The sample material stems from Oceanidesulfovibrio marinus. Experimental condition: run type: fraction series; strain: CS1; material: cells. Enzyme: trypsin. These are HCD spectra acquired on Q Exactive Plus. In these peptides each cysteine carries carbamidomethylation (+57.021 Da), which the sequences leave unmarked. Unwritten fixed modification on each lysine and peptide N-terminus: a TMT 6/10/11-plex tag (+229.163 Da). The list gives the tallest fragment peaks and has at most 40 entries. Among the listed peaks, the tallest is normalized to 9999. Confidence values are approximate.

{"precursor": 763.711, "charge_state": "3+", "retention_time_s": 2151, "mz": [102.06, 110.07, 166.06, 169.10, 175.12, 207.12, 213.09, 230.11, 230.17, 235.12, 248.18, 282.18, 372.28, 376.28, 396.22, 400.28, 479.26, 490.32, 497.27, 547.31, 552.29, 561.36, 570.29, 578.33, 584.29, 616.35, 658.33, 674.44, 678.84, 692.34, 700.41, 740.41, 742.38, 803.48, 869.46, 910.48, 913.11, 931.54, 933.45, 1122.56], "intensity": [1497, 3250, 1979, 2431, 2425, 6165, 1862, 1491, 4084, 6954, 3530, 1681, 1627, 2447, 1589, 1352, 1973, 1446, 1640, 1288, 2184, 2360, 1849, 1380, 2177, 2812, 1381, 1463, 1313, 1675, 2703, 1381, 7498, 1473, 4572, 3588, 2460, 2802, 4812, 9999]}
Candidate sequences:
* GIM(ox)QEEPHPDFPGVSTFR - likely, 80%
* other - unlikely, 20%
Precursor neutral mass: 2288.111 Da
Annotated peaks:
y1 175.12
y8 910.48
y10 1122.56
y12 2+ 678.84
b2 400.28
b3 547.31
b6 933.45
b8 2+ 584.29
b5-CH4SO 740.41
b6-CH4SO 869.46
a2 372.28
p-CH4SO 3+ 742.38
imm E 102.06
imm H 110.07
whole tag 230.17